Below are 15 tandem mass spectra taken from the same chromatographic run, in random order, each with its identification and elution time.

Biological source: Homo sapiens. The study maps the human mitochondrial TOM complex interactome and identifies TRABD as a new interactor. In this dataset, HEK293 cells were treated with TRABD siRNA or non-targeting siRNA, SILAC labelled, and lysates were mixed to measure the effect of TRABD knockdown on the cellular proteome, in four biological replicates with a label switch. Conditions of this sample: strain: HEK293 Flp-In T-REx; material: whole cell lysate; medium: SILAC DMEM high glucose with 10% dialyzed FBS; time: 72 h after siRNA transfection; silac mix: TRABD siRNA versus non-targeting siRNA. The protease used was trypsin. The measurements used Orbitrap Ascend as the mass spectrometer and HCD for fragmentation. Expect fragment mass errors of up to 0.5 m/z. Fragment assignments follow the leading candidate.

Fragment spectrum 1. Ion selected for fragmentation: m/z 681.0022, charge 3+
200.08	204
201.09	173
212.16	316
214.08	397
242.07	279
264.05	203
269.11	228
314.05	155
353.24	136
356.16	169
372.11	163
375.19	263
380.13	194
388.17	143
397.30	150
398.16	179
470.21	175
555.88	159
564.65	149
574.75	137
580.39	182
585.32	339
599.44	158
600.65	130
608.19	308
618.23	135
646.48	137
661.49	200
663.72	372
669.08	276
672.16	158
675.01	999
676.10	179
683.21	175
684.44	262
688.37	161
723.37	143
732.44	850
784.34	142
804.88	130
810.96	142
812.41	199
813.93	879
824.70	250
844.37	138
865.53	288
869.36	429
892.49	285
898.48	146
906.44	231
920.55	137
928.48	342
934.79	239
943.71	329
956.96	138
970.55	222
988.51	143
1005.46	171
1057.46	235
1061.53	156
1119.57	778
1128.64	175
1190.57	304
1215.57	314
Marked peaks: 470.21 [y4], 585.32 [y5], 684.44 [y6], 812.41 [y7], 970.55 [y9], 1057.46 [y10], 580.39 [b5], 784.34 [b7], 1128.64 [b11], 555.88 [b11-18^2], 200.08 [a2], 675.01 [p-18^3]
Match: NLHQSGFSLSGTQVDEGVR(+10), confident, 99%
Retention time: 46.1 min

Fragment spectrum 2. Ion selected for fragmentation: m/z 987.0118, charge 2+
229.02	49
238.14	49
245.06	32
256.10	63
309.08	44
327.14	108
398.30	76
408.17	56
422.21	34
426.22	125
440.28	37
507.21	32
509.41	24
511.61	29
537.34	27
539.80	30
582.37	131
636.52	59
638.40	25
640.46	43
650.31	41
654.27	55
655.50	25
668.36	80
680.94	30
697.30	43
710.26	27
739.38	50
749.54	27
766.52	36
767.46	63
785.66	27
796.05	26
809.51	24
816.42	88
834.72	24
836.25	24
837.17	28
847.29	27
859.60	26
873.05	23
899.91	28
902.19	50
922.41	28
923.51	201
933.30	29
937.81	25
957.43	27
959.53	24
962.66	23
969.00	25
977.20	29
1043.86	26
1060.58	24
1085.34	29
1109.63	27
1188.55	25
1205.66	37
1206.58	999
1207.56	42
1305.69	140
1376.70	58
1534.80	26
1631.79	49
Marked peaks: 440.28 [y4], 582.37 [y6], 697.30 [y7], 923.51 [y9], 1109.63 [y11], 1206.58 [y12], 1305.69 [y13], 1376.70 [y14], 1534.80 [y16], 1631.79 [y17], 816.42 [y17^2], 873.05 [y18^2], 229.02 [b2], 668.36 [b7], 767.46 [b8], 1188.55 [y12-18], 650.31 [b7-18], 749.54 [b8-18], 640.46 [a7], 1207.56 [y12 13C]
Match: VELPGTAVPSVPEDAAPASR(+10), confident, 99%
Retention time: 54.0 min

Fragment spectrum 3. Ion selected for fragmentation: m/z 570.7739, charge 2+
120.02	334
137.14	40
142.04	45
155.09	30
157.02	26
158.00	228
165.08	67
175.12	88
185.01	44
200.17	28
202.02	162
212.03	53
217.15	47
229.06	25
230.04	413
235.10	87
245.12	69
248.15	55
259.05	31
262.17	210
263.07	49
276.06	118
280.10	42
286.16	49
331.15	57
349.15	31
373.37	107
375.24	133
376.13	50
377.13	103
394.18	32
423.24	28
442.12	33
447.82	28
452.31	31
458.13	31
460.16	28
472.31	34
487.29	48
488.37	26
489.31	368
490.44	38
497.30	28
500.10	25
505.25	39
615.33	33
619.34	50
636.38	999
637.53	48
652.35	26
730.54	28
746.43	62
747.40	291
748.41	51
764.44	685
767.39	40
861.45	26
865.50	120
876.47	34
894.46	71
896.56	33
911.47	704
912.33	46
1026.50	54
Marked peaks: 175.12 [y1], 262.17 [y2], 375.24 [y3], 489.31 [y4], 636.38 [y5], 764.44 [y6], 911.47 [y7], 1026.50 [y8], 230.04 [b2], 377.13 [b3], 505.25 [b4], 652.35 [b5], 157.02 [y1-18], 158.00 [y1-17], 472.31 [y4-17], 619.34 [y5-17], 746.43 [y6-18], 747.40 [y6-17], 894.46 [y7-17], 212.03 [b2-18], 487.29 [b4-18], 861.45 [b7-18], 202.02 [a2], 349.15 [a3], 120.02 [F immonium], 490.44 [y4 13C], 637.53 [y5 13C], 912.33 [y7 13C]
Match: (cam)-GDFQFNISR, probable, 85%
Retention time: 46.4 min

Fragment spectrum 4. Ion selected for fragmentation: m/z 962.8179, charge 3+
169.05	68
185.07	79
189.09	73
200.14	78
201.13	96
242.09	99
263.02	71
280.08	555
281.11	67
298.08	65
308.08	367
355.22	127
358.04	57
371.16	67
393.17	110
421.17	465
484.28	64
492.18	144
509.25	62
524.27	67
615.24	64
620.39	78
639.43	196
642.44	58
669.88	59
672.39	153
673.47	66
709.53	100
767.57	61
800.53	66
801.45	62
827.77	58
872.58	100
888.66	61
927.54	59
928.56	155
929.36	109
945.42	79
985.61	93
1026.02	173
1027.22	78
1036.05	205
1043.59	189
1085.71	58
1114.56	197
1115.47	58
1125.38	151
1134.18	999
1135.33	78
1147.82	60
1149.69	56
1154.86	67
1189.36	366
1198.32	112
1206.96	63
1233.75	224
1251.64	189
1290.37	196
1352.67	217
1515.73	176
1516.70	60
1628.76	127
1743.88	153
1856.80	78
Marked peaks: 185.07 [y1], 242.09 [y2], 355.22 [y3], 484.28 [y4], 672.39 [y6], 800.53 [y7], 928.56 [y8], 1114.56 [y9], 1251.64 [y10], 1352.67 [y11], 1515.73 [y12], 1628.76 [y13], 1743.88 [y14], 872.58 [y14^2], 1856.80 [y15], 985.61 [y16^2], 1036.05 [y17^2], 1085.71 [y18^2], 1134.18 [y19^2], 1198.32 [y20^2], 1233.75 [y21^2], 1290.37 [y22^2], 308.08 [b2], 421.17 [b3], 492.18 [b4], 620.39 [b5], 1189.36 [y20-18^2], 1149.69 [b19-18^2], 280.08 [a2], 393.17 [a3], 673.47 [y6 13C], 1115.47 [y9 13C], 1516.70 [y12 13C]
Match: C(cam)FLAQPVTLLDIYTHWQQTSELGR(+10), confident, 99%
Retention time: 74.0 min

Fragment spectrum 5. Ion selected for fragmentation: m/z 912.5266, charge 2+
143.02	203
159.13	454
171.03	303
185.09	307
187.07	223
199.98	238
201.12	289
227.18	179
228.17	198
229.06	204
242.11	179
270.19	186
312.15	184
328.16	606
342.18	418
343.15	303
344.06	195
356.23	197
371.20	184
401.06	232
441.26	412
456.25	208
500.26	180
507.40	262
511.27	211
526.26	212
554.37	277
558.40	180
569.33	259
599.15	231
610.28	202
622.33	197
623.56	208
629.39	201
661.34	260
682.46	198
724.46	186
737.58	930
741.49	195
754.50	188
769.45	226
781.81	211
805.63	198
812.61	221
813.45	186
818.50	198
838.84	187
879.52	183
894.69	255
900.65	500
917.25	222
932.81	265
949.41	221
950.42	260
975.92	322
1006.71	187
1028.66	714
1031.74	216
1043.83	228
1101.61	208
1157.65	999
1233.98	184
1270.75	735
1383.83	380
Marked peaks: 185.09 [y1], 242.11 [y2], 456.25 [y4], 569.33 [y5], 737.58 [y7], 900.65 [y8], 1028.66 [y9], 1157.65 [y10], 1270.75 [y11], 1383.83 [y12], 328.16 [b3], 441.26 [b4], 554.37 [b5], 622.33 [y6-18], 526.26 [a5]
Match: VLDILLEQYPALITGR(+10), confident, 99%
Retention time: 69.8 min

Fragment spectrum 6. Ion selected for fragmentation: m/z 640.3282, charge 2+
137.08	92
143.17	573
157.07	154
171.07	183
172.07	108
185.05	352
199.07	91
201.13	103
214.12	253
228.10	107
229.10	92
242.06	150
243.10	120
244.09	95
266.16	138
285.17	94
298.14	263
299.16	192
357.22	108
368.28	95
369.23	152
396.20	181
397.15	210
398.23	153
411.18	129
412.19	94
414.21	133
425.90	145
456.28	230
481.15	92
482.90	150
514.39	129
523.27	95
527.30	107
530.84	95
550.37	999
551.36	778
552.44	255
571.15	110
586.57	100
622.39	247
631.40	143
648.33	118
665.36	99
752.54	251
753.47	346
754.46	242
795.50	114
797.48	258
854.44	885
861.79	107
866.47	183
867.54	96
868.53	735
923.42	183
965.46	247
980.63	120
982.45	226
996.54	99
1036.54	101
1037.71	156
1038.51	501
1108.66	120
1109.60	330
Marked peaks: 369.23 [y3], 456.28 [y4], 571.15 [y5], 797.48 [y7], 854.44 [y8], 982.45 [y9], 298.14 [b3], 965.46 [y9-17], 157.07 [a2], 185.05 [y1 or b2], 631.40 [p-18^2]
Match: LAIQGPEDSPSR(+10), confident, 99%
Retention time: 31.6 min

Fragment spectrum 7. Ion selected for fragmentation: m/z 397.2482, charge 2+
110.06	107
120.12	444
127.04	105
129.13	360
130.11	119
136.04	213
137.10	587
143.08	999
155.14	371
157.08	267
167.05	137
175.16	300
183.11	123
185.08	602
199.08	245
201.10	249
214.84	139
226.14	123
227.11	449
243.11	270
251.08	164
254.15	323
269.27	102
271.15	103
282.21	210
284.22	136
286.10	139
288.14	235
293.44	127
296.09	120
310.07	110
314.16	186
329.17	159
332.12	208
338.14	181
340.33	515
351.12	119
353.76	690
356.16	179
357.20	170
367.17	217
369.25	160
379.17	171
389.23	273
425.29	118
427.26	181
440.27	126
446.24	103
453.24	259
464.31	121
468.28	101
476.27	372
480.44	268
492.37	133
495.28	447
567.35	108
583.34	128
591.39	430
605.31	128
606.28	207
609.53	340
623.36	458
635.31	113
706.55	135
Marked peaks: 155.14 [y1], 254.15 [y2], 367.17 [y3], 480.44 [y4], 609.53 [y5], 706.55 [y6], 353.76 [y6^2], 185.08 [b2], 314.16 [b3], 427.26 [b4], 137.10 [y1-18], 167.05 [b2-18], 296.09 [b3-18], 157.08 [a2], 286.10 [a3]
Match: SPEILVK(+8), confident, 99%
Retention time: 29.4 min

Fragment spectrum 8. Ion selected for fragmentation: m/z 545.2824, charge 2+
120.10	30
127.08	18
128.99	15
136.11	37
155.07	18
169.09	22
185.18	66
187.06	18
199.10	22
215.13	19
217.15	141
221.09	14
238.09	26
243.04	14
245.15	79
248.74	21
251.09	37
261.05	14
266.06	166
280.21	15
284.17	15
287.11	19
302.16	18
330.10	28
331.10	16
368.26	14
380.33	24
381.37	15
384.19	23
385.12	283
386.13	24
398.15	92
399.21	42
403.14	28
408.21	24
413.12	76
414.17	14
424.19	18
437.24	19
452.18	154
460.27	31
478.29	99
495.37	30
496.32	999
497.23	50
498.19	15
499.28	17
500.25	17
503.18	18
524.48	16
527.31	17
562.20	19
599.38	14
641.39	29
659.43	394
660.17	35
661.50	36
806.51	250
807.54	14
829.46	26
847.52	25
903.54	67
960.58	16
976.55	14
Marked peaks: 185.18 [y1], 496.32 [y4], 248.74 [y4^2], 659.43 [y5], 806.51 [y6], 903.54 [y7], 452.18 [y7^2], 478.29 [y4-18], 641.39 [y5-18], 169.09 [b2-18], 266.06 [b3-18], 413.12 [b4-18], 120.10 [F immonium], 136.11 [Y immonium], 414.17 [b4-18 13C], 497.23 [y4 13C], 807.54 [y6 13C]
Match: EGPFYPTLR(+10), confident, 99%
Retention time: 45.8 min

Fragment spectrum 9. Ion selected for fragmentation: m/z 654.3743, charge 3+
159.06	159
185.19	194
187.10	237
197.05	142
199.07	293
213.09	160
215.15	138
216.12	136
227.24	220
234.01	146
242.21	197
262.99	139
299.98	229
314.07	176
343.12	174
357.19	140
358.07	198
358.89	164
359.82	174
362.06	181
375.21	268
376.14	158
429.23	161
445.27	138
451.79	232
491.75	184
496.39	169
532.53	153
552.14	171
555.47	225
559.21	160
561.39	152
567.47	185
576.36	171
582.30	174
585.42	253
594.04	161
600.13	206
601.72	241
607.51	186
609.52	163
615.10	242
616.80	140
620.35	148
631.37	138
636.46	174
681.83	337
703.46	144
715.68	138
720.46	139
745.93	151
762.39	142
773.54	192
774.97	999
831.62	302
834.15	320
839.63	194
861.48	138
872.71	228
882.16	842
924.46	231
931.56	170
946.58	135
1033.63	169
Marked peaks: 185.19 [y1], 314.07 [y2], 839.63 [y7], 1033.63 [y9], 681.83 [y11^2], 774.97 [y12^2], 831.62 [y13^2], 882.16 [y14^2], 931.56 [y15^2], 199.07 [b2], 762.39 [b6], 159.06 [W immonium]
Match: VVTLWYR(+10)PPELLLGER(+10), confident, 99%
Retention time: 67.4 min

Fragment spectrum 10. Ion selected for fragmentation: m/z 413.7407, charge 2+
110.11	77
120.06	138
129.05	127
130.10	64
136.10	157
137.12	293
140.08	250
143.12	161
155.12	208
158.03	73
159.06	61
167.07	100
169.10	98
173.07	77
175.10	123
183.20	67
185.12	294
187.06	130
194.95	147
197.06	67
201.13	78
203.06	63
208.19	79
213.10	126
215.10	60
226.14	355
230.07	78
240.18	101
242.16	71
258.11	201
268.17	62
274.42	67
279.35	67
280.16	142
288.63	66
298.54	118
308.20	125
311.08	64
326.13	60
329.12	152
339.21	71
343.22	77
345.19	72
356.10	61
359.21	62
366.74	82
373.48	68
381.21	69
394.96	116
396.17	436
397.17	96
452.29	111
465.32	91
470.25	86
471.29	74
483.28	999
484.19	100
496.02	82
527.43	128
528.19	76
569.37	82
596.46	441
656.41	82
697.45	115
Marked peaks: 155.12 [y1], 226.14 [y2], 339.21 [y3], 396.17 [y4], 483.28 [y5], 242.16 [y5^2], 596.46 [y6], 697.45 [y7], 137.12 [y1-18], 208.19 [y2-18], 465.32 [y5-18], 213.10 [b2-18], 326.13 [b3-18], 470.25 [b5-18], 203.06 [a2], 397.17 [y4 13C], 484.19 [y5 13C]
Match: ETLSGLAK(+8), confident, 99%
Retention time: 25.5 min

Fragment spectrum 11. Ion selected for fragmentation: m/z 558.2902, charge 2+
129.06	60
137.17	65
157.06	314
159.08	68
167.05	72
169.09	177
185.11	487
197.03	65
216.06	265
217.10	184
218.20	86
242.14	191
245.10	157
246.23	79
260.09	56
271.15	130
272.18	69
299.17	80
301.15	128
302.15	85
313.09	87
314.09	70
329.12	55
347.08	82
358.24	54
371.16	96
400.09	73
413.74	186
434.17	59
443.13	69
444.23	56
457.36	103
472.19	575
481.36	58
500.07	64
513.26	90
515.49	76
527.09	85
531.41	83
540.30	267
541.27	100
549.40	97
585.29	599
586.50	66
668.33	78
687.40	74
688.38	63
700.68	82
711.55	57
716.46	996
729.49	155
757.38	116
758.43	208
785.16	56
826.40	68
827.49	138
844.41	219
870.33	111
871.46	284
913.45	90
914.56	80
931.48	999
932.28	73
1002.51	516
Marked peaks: 242.14 [y2], 371.16 [y3], 472.19 [y4], 585.29 [y5], 716.46 [y6], 844.41 [y7], 931.48 [y8], 1002.51 [y9], 272.18 [b3], 400.09 [b4], 826.40 [y7-18], 413.74 [y7-18^2], 457.36 [y8-18^2], 513.26 [b5-18], 157.06 [a2], 185.11 [y1 or b2], 913.45 [b9-18 or y8-18], 549.40 [p-18^2]
Match: IASQMITEGR(+10), confident, 99%
Retention time: 28.6 min

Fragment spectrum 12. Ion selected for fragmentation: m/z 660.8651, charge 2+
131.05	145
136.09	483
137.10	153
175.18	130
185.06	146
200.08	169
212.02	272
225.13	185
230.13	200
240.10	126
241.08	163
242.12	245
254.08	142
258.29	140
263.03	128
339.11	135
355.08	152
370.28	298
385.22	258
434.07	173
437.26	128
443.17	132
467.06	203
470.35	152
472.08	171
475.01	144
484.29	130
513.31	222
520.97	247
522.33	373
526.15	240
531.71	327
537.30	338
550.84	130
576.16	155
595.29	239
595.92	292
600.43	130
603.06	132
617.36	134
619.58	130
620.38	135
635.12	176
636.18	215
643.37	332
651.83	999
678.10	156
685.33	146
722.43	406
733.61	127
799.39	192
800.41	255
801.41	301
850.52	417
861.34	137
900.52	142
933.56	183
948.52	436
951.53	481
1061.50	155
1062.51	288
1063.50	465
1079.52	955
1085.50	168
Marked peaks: 185.06 [y1], 385.22 [y3], 522.33 [y4], 722.43 [y6], 850.52 [y7], 951.53 [y8], 1079.52 [y9], 242.12 [b2], 370.28 [b3], 799.39 [b7], 617.36 [y5-18], 933.56 [y8-18], 225.13 [b2-17], 651.83 [p-18^2]
Match: LQQTQSLHSLR(+10), confident, 99%
Retention time: 26.2 min

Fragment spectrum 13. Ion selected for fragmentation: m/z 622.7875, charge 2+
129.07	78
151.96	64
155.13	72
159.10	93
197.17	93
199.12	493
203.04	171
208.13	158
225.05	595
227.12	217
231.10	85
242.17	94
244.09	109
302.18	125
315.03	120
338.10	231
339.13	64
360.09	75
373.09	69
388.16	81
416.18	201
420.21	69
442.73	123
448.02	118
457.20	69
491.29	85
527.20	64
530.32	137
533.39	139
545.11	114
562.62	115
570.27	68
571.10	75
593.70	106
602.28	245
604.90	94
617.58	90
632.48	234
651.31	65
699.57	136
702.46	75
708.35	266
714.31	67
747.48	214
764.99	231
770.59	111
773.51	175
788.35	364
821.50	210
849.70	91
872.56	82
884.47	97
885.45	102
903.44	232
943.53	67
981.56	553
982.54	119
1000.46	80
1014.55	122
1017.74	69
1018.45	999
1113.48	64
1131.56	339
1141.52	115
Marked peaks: 155.13 [y1], 315.03 [y2], 416.18 [y3], 545.11 [y4], 602.28 [y5], 788.35 [y6], 903.44 [y7], 1018.45 [y8], 1131.56 [y9], 227.12 [b2], 457.20 [b4], 527.20 [y4-18], 1113.48 [y9-18], 199.12 [a2], 159.10 [W immonium]
Match: ILDDWGETC(cam)K(+8), confident, 99%
Retention time: 38.4 min

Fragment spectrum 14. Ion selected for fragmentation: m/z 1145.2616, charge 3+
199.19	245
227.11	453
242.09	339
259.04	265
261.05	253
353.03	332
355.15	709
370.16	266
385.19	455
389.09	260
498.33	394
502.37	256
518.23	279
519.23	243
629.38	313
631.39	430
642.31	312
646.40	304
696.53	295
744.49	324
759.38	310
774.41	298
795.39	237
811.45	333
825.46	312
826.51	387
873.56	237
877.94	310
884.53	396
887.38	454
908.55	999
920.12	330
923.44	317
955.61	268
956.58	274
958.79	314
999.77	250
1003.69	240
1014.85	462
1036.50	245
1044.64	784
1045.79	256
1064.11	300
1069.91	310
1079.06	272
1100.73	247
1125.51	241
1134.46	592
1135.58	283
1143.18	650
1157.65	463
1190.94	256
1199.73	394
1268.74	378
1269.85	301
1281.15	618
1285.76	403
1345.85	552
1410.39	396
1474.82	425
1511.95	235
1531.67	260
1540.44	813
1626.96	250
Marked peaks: 385.19 [y3], 498.33 [y4], 696.53 [y6], 811.45 [y7], 908.55 [y8], 1044.64 [y9], 1157.65 [y10], 1285.76 [y11], 1511.95 [y13], 1626.96 [y14], 958.79 [y16^2], 1014.85 [y17^2], 1079.06 [y18^2], 1143.18 [y19^2], 1199.73 [y20^2], 1281.15 [y21^2], 1345.85 [y22^2], 1410.39 [y23^2], 1474.82 [y24^2], 1540.44 [y25^2], 1069.91 [y26^3], 227.11 [b2], 355.15 [b3], 744.49 [b6], 1036.50 [b8], 199.19 [a2], 1045.79 [y9 13C]
Match: ILQMEEEYIQQLC(cam)EDIIQLK(+8)PDVVITEK(+8), confident, 99%
Retention time: 75.1 min

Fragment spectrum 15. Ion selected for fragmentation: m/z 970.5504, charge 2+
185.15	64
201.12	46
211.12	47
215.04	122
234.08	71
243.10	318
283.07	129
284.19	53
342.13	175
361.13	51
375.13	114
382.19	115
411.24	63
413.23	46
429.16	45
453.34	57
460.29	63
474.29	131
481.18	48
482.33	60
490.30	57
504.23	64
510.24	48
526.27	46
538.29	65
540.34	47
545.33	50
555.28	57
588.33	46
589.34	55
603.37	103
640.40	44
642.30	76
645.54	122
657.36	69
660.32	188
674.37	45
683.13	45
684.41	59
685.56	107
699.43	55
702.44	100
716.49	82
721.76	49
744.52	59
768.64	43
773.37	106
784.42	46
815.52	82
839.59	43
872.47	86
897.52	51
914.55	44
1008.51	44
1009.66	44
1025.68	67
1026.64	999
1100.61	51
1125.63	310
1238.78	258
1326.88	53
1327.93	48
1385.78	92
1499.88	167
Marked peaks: 482.33 [y4], 645.54 [y5], 744.52 [y6], 1026.64 [y9], 1125.63 [y10], 1238.78 [y11], 1385.78 [y12], 1499.88 [y13], 243.10 [b2], 342.13 [b3], 555.28 [b5], 702.44 [b6], 914.55 [b8], 1008.51 [y9-18], 1009.66 [y9-17], 538.29 [b5-17], 684.41 [b6-18], 897.52 [b8-17], 215.04 [a2], 413.23 [a4], 674.37 [a6], 815.52 [y7 or b7]
Match: IEVVNFLVPNAVYDIVK(+8), confident, 99%
Retention time: 72.6 min